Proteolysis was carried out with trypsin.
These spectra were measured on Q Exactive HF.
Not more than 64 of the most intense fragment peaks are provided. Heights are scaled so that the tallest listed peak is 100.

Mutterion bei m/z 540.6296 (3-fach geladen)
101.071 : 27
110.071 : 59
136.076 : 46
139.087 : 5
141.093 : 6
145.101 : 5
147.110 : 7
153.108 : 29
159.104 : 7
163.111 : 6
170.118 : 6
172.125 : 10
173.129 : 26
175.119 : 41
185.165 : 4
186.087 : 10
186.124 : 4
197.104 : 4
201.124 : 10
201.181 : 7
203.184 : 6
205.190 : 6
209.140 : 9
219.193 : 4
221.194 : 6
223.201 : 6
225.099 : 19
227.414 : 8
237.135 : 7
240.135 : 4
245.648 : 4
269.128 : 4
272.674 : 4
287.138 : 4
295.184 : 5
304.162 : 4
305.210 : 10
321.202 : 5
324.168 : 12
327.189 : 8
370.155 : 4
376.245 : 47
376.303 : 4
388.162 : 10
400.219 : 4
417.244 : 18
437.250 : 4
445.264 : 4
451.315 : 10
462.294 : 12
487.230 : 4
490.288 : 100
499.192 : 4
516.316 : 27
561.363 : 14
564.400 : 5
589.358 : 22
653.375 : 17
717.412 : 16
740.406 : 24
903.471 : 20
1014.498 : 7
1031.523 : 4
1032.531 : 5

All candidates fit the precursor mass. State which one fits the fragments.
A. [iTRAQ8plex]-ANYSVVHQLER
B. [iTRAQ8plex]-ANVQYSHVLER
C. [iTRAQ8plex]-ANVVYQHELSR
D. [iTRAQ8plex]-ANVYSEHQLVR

Choice B ([iTRAQ8plex]-ANVQYSHVLER).

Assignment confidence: 99%
Interpreted peaks:
101.071: immonium Q
110.071: immonium H
136.076: immonium Y
175.119: y_1
197.104: internal SH-CO
209.140: internal HV-CO
225.099: internal SH
237.135: internal HV
287.138: y_2-NH3
304.162: y_2
305.210: intact tag
324.168: internal SHV
327.189: y_5++
376.245: b_1
388.162: internal YSH
400.219: y_3-NH3
417.244: y_3
437.250: internal SHVL
462.294: a_2
487.230: internal YSHV
490.288: b_2
516.316: y_4
561.363: a_3
589.358: b_3
653.375: y_5
717.412: b_4
740.406: y_6
903.471: y_7
1014.498: y_8-NH3
1031.523: y_8
1032.531: y_8 M+1